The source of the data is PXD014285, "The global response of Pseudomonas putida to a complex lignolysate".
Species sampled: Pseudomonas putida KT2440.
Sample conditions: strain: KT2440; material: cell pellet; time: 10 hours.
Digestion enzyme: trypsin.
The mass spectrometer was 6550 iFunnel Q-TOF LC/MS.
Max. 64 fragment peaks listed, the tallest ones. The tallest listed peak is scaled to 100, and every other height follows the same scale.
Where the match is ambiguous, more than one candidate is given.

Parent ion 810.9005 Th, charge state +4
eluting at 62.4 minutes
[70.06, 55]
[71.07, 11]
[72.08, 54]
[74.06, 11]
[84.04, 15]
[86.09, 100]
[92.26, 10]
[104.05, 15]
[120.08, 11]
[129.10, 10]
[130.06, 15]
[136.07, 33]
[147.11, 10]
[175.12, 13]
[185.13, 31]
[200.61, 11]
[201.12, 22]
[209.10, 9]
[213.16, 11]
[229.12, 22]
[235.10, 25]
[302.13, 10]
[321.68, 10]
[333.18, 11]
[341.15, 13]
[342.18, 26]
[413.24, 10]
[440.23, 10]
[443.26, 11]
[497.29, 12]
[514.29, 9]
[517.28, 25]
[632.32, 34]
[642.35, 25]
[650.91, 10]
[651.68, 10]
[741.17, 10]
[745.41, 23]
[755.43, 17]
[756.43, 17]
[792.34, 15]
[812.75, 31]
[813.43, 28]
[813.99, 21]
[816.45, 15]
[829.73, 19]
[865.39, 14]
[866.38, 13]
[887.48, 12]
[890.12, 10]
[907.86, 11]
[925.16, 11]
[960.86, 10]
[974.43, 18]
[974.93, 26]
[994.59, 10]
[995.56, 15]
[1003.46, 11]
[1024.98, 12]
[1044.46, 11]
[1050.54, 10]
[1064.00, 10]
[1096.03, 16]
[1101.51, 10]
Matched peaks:
* 147.11 = y1
* 333.18 = y3
* 632.32 = y6
* 745.41 = y7
* 816.45 = y8
* 887.48 = y9
* 1050.54 = y10
* 974.43 = y18(2+)
* 229.12 = b2
* 514.29 = b5
* 642.35 = b6
* 755.43 = b7
* 1096.03 = b21(2+)
* 129.10 = y1-H2O
* 201.12 = a2
* 302.13 = internal EAT
* 341.15 = internal PGGE
* 70.06 = Imm-P
* 72.08 = Imm-V
* 84.04 = Imm-E-H2O
* 86.09 = Imm-L/I
* 104.05 = Imm-M
* 136.07 = Imm-Y
* 71.07 = Imm-P+i
* 974.93 = y18(2+)+i
Call: VEATLQIPGGEVVANAEHEDMYAAIDALADK
Probability correct: 0.85
PTMs: none; Formula: C140H222N36O50S; Precursor error: +2.2 ppm; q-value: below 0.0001; Neutral mass: 3239.573 Da; Order not fixed by the main ion series: V1-E2, A3-L5, P8-V13, A14-M21, D26-L28, A29-D30